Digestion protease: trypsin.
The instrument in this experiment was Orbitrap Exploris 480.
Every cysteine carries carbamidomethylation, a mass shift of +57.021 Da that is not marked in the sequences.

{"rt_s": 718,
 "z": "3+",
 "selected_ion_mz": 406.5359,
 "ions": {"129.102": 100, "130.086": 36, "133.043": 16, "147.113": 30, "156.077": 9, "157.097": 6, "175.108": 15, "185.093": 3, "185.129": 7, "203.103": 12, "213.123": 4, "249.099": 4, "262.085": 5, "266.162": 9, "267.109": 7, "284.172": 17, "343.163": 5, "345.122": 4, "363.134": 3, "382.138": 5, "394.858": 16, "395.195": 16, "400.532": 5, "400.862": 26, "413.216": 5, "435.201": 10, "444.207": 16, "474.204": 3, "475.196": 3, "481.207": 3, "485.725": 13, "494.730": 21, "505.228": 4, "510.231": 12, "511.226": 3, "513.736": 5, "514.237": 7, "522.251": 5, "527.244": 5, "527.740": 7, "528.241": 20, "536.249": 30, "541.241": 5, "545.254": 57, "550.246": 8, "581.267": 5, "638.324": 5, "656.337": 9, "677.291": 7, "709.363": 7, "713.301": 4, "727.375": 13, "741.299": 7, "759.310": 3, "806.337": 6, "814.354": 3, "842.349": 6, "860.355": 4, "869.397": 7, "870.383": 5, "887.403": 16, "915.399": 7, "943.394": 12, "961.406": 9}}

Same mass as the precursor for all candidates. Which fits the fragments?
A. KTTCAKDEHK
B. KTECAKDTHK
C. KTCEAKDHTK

Answer: A
b and y ion matches: 11 for A, 5 for B and 5 for C.

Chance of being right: 0.99
Interpreted peaks:
| m/z | ion |
|---|---|
| 129.102 | y(1)-H2O+ |
| 130.086 | y(1)-NH3+ |
| 133.043 | immonium C(cam) |
| 147.113 | y(1)+ |
| 157.097 | b(3)-H2O++ |
| 175.108 | internal TT-CO |
| 185.093 | internal TT-H2O |
| 203.103 | internal TT |
| 213.123 | b(2)-NH3+ |
| 249.099 | internal EH-H2O |
| 262.085 | internal TC |
| 266.162 | y(2)-H2O+ |
| 267.109 | internal EH |
| 284.172 | y(2)+ |
| 345.122 | internal TTC-H2O |
| 363.134 | internal TTC |
| 382.138 | internal DEH |
| 400.532 | precursor-H2O+++ |
| 400.862 | precursor-NH3+++ |
| 413.216 | y(3)+ |
| 435.201 | y(7)-H2O++ |
| 444.207 | y(7)++ |
| 474.204 | b(4)-NH3+ |
| 475.196 | internal CAKD |
| 485.725 | y(8)-H2O++ |
| 494.730 | y(8)++ |
| 510.231 | y(4)-H2O+ |
| 527.244 | b(9)-H2O++ |
| 527.740 | b(9)-NH3++ |
| 528.241 | y(4)+ |
| 536.249 | b(9)++ |
| 545.254 | y(9)++ |
| 638.324 | y(5)-H2O+ |
| 656.337 | y(5)+ |
| 709.363 | y(6)-H2O+ |
| 727.375 | y(6)+ |
| 869.397 | y(7)-H2O+ |
| 870.383 | y(7)-NH3+ |
| 887.403 | y(7)+ |